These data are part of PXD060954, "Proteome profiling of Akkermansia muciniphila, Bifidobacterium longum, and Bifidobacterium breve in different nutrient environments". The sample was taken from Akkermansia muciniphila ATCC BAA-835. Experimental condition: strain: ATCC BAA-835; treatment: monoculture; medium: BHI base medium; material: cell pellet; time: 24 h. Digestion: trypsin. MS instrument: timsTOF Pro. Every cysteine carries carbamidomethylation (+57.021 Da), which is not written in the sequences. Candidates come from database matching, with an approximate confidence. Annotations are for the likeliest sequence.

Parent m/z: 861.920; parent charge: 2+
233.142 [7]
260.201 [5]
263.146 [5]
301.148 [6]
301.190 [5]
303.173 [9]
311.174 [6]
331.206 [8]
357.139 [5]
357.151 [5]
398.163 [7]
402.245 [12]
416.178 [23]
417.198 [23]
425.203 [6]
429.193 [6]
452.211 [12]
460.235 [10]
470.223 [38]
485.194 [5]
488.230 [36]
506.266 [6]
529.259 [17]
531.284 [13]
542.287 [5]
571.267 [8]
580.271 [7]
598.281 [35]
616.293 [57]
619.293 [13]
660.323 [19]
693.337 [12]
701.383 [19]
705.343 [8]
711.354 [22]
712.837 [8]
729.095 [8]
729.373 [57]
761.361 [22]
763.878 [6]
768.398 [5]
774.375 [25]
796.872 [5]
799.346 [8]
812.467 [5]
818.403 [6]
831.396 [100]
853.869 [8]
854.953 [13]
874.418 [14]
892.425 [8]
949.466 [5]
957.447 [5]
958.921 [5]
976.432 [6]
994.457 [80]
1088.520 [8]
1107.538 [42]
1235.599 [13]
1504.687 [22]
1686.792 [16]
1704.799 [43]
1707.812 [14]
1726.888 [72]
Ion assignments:
331.206  y3
402.245  y4
531.284  y5
660.323  y6
774.375  y7
831.396  y8
994.457  y9
1107.538  y10
1235.599  y11
818.403  y15++
417.198  b4
488.230  b5
616.293  b6
729.373  b7
892.425  b8
949.466  b9
976.432  y9-H2O
1504.687  y14-H2O
470.223  b5-H2O
598.281  b6-H2O
711.354  b7-H2O
874.418  b8-H2O
701.383  a7
301.148  int TAQ
416.178  int DTAQ
Possible sequences: {"SIDTAQIYGNEEAVGR": "99%"}
PTMs: none
Monoisotopic mass: 1721.8220 Da
Matched intensity: 62%
Species: Akkermansia muciniphila
Neutral mass: 1721.825 Da
Order not shown by the fragments: I2-T4, V14-R16